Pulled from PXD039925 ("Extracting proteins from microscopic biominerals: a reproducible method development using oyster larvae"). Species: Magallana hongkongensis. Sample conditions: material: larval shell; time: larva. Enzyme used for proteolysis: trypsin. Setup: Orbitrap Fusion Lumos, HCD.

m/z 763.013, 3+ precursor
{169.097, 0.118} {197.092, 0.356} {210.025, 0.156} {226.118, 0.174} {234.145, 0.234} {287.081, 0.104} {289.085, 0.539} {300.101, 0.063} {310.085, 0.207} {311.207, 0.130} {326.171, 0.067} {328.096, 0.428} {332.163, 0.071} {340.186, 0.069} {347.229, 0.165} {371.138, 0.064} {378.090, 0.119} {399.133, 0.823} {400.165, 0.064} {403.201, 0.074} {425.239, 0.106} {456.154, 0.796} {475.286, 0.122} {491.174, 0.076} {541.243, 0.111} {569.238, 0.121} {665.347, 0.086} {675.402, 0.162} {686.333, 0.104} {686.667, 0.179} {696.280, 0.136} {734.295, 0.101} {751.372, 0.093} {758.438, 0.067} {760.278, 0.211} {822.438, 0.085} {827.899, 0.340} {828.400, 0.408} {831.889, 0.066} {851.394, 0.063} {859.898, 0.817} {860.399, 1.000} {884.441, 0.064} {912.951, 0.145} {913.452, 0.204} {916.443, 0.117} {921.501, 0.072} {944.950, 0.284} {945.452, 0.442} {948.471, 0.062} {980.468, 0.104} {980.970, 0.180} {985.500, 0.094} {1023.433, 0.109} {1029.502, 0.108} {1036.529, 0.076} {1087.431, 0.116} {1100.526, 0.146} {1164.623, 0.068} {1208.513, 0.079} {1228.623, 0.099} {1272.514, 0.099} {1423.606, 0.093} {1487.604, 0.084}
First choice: C[Pyro-carbamidomethyl]SPAGIGC[Carbamidomethyl]C[Carbamidomethyl]LKDYM[Oxidation]SLQLSK
Estimated confidence: likely
Neutral mass: 2286.017 Da
Annotation:
{169.097, 0.118}(internal-PA) {197.092, 0.356}(?) {210.025, 0.156}(?) {226.118, 0.174}(internal-PAG) {234.145, 0.234}(y2) {287.081, 0.104}(?) {289.085, 0.539}(?) {300.101, 0.063}(a3) {310.085, 0.207}(b3-H2O) {311.207, 0.130}(?) {326.171, 0.067}(?) {328.096, 0.428}(b3) {332.163, 0.071}(?) {340.186, 0.069}(?) {347.229, 0.165}(y3) {371.138, 0.064}(a4) {378.090, 0.119}(internal-GC[Carbamidomethyl]C[Carbamidomethyl]) {399.133, 0.823}(b4) {400.165, 0.064}(?) {403.201, 0.074}(?) {425.239, 0.106}(?) {456.154, 0.796}(b5) {475.286, 0.122}(y4) {491.174, 0.076}(internal-IGC[Carbamidomethyl]C[Carbamidomethyl]) {541.243, 0.111}(a6) {569.238, 0.121}(b6) {665.347, 0.086}(?) {675.402, 0.162}(y6) {686.333, 0.104}(y18^3) {686.667, 0.179}(y18^3 iso1) {696.280, 0.136}(?) {734.295, 0.101}(?) {751.372, 0.093}(y12^2) {758.438, 0.067}(y7-CH4SO) {760.278, 0.211}(?) {822.438, 0.085}(y7) {827.899, 0.340}(y14-CH4SO^2) {828.400, 0.408}(y14-CH4SO^2 iso1) {831.889, 0.066}(?) {851.394, 0.063}(?) {859.898, 0.817}(y14^2) {860.399, 1.000}(y14^2 iso1) {884.441, 0.064}(y15-CH4SO^2) {912.951, 0.145}(y16-CH4SO^2) {913.452, 0.204}(y16-CH4SO^2 iso1) {916.443, 0.117}(y15^2) {921.501, 0.072}(y8-CH4SO) {944.950, 0.284}(y16^2) {945.452, 0.442}(y16^2 iso1) {948.471, 0.062}(y17-CH4SO^2) {980.468, 0.104}(y17^2) {980.970, 0.180}(y17^2 iso1) {985.500, 0.094}(y8) {1023.433, 0.109}(?) {1029.502, 0.108}(?) {1036.529, 0.076}(y9-CH4SO) {1087.431, 0.116}(?) {1100.526, 0.146}(y9) {1164.623, 0.068}(y10-CH4SO) {1208.513, 0.079}(?) {1228.623, 0.099}(y10) {1272.514, 0.099}(?) {1423.606, 0.093}(?) {1487.604, 0.084}(?)